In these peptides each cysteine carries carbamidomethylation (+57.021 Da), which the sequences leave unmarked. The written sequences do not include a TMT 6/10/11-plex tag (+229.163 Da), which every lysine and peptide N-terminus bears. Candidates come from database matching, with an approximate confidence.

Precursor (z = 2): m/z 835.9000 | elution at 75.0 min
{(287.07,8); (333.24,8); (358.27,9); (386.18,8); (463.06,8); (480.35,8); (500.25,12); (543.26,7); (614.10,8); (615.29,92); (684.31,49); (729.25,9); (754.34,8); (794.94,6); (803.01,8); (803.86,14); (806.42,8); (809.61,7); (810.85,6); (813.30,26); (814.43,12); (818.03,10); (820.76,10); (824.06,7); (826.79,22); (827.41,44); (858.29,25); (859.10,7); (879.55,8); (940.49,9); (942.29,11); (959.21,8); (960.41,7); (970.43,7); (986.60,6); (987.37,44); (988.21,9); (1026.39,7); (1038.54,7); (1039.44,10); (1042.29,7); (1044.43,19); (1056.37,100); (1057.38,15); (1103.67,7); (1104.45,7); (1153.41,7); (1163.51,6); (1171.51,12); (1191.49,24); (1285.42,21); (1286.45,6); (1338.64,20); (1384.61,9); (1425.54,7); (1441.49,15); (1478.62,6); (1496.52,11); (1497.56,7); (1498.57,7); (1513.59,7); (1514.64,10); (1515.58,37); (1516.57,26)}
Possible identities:
1. GVNDNEEGFFSAR	0.99
Error: -2.7 ppm
Bonds covered: 12 of 12
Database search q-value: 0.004
Protein: Fibrinogen beta chain (FGB, P02675)
Position in protein: 32-44
Peptide ends: one end was not made by the enzyme
Matched peaks: 287.07 is b1+; 333.24 is y3+; 358.27 is a2+; 386.18 is b2+; 480.35 is y4+; 500.25 is b3+; 615.29 is b4+; 684.31 is y6+; 729.25 is b5+; 813.30 is y7+; 814.43 is y7+ 13C; 826.79 is parent-H2O++; 858.29 is b6+; 859.10 is b6+ 13C; 942.29 is y8+; 970.43 is b7-NH3+; 987.37 is b7+; 988.21 is b7+ 13C; 1026.39 is b8-H2O+; 1038.54 is y9-H2O+; 1039.44 is y9-NH3+; 1044.43 is b8+; 1056.37 is y9+; 1057.38 is y9+ 13C; 1153.41 is y10-H2O+; 1163.51 is a9+; 1171.51 is y10+; 1191.49 is b9+; 1285.42 is y11+; 1286.45 is y11+ 13C; 1338.64 is b10+; 1384.61 is y12+; 1425.54 is b11+; 1478.62 is b12-H2O+; 1496.52 is b12+; 1497.56 is b12+ 13C

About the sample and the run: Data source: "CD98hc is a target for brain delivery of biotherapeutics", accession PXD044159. Species sampled: Homo sapiens. Enzyme: trypsin. Spectra from Orbitrap Fusion, fragmentation method CID. Fragment tolerance: 0.5 m/z.